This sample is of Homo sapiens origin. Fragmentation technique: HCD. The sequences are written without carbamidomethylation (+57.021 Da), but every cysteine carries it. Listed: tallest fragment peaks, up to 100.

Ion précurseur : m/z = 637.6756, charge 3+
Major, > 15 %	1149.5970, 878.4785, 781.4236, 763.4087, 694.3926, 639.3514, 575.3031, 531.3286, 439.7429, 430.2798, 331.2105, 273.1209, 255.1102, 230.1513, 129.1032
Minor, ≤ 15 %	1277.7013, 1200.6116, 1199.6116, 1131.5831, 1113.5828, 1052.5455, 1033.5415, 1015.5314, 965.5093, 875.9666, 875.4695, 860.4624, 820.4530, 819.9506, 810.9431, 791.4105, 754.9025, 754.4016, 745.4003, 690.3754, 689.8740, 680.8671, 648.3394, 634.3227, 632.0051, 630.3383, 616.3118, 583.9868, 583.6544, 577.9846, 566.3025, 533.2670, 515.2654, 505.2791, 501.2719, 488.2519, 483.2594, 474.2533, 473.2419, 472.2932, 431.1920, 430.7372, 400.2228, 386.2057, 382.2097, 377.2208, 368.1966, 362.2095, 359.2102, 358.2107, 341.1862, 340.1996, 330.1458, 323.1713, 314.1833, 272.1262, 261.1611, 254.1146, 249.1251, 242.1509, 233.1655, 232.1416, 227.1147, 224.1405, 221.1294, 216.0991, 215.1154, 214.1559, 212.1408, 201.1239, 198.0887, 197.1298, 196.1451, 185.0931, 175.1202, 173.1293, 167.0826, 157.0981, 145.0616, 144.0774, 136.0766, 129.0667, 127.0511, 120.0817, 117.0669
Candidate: GSQIFTKPSSPSYTVVGR, probability 99%
Monoisotopic mass: 1909.9898 Da; Precursor error: +7.9 ppm; Matched intensity: 91%; Source protein: Protein CIMAP1D (CIMAP1D, Q3SX64); Measured neutral mass: 1910.005 Da; Stretches of unproven order: G1-S2
Peak assignments: 1149.5970 y11, 129.1032 internal VG-CO, 531.3286 y5, 878.4785 y8, 273.1209 b3, 694.3926 y6, 763.4087 y14(2+), 781.4236 y7, 230.1513 internal TK, 430.2798 y4, 255.1102 b3-H2O, 331.2105 y3, 439.7429 y8(2+), 639.3514 y12(2+), 575.3031 y11(2+), 820.4530 y15(2+) M+1, 136.0766 imm Y, 819.9506 y15(2+), 386.2057 b4, 1052.5455 y10, 1131.5831 y11-H2O, 185.0931 internal PS, 232.1416 y2, 127.0511 b2-H2O, 965.5093 y9, 120.0817 imm F, 359.2102 internal FTK-H2O, 212.1408 internal TK-H2O, 358.2107 a4, 630.3383 y12-H2O(2+), 157.0981 internal VG, 214.1559 internal QI-CO, 145.0616 b2, 690.3754 y13(2+) M+1, 377.2208 internal FTK, 175.1202 y1, 1033.5415 b10, 689.8740 y13(2+), 261.1611 internal IF, 254.1146 internal PSS-H2O, 754.9025 y14-NH3(2+), 249.1251 internal FT, 216.0991 internal SQ, 198.0887 internal SQ-H2O, 272.1262 internal PSS, 754.4016 y14-H2O(2+), 483.2594 y9(2+), 167.0826 internal PS-H2O, 233.1655 internal IF-CO, 362.2095 internal IFT, 400.2228 internal KPSS, 634.3227 b6, 474.2533 y9-H2O(2+), 221.1294 internal FT-CO, 860.4624 y8-H2O, 430.7372 y8-H2O(2+), 1015.5314 b10-H2O, 368.1966 b4-H2O, 314.1833 y3-NH3, 875.9666 y16-NH3(2+) M+1, 810.9431 y15-H2O(2+), 117.0669 a2, 566.3025 y11-H2O(2+), 616.3118 b6-H2O, 215.1154 y2-NH3, 242.1509 internal QI, 875.4695 y16-NH3(2+), 382.2097 y7-H2O(2+), 201.1239 internal TV, 173.1293 internal TV-CO, 1277.7013 y12, 632.0051 precursor-NH3(3+), 1200.6116 b12-H2O M+1, 680.8671 y13-H2O(2+), 515.2654 b5-H2O, 1199.6116 b12-H2O